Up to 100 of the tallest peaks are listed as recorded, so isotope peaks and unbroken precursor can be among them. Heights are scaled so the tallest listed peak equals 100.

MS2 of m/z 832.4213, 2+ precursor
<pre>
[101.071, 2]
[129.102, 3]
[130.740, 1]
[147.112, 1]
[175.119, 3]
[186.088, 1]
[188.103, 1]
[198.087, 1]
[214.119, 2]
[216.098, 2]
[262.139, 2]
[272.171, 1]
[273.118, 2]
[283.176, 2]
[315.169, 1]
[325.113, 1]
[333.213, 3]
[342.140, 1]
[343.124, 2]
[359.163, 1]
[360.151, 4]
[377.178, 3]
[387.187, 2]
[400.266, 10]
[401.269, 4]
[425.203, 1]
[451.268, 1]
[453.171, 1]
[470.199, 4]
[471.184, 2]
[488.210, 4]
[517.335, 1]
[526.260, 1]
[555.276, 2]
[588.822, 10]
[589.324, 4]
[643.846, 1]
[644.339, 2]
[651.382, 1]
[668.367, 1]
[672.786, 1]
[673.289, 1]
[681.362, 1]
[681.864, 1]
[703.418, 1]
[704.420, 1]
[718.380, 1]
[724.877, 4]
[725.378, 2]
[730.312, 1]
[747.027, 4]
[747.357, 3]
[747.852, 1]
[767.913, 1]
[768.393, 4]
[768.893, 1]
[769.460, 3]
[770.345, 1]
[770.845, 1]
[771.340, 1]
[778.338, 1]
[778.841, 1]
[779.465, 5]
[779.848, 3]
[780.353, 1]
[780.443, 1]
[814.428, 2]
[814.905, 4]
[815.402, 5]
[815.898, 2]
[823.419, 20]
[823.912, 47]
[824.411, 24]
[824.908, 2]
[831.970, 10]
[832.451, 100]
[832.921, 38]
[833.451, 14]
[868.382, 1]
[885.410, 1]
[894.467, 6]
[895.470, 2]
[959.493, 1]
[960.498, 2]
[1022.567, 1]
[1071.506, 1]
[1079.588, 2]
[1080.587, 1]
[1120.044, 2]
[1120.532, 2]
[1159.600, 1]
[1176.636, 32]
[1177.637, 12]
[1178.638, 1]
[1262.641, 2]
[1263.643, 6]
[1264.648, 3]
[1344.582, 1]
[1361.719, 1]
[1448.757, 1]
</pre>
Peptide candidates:
1. QSSGQPGKDGASLYIR (prob. 0.99)
Calculated monoisotopic mass: 1662.8325 Da | Precursor mass error: -2.7 ppm | Taxon: Bacteroides intestinalis | Order not fixed by the main ion series: G10-A11, S12-L13, Y14-I15
Annotation:
m/z 175.119: y1
m/z 451.268: y3
m/z 651.382: y5
m/z 894.467: y8
m/z 1022.567: y9
m/z 1079.588: y10
m/z 1176.636: y11
m/z 588.822: y11^2
m/z 1361.719: y13
m/z 681.362: y13^2
m/z 1448.757: y14
m/z 724.877: y14^2
m/z 768.393: y15^2
m/z 216.098: b2
m/z 360.151: b4
m/z 488.210: b5
m/z 885.410: b9
m/z 1159.600: y11-NH3
m/z 643.846: y12-H2O^2
m/z 644.339: y12-NH3^2
m/z 198.087: b2-H2O
m/z 342.140: b4-H2O
m/z 343.124: b4-NH3
m/z 470.199: b5-H2O
m/z 471.184: b5-NH3
m/z 377.178: b8-NH3^2
m/z 868.382: b9-NH3
m/z 101.071: a1
m/z 188.103: a2
m/z 823.419: parent-H2O^2
m/z 823.912: parent-NH3^2
m/z 186.088: GQ internal
m/z 273.118: SGQ internal
m/z 283.176: PGK internal
m/z 526.260: PGKDGA internal
m/z 589.324: y11^2 M+1
m/z 681.864: y13^2 M+1
m/z 725.378: y14^2 M+1
m/z 768.893: y15^2 M+1
m/z 824.411: parent-NH3^2 M+1
m/z 824.908: parent-NH3^2 M+2
m/z 895.470: y8 M+1
m/z 1080.587: y10 M+1
m/z 1177.637: y11 M+1
m/z 1178.638: y11 M+2

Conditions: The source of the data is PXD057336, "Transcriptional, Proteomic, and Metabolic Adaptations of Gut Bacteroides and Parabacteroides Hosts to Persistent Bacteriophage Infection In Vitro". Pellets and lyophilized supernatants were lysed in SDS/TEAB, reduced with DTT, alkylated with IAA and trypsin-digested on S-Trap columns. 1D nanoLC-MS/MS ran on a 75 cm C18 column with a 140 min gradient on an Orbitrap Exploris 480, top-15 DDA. The proteins were cleaved with trypsin. For these measurements the instrument was Orbitrap Exploris 480 and fragmentation was done by HCD.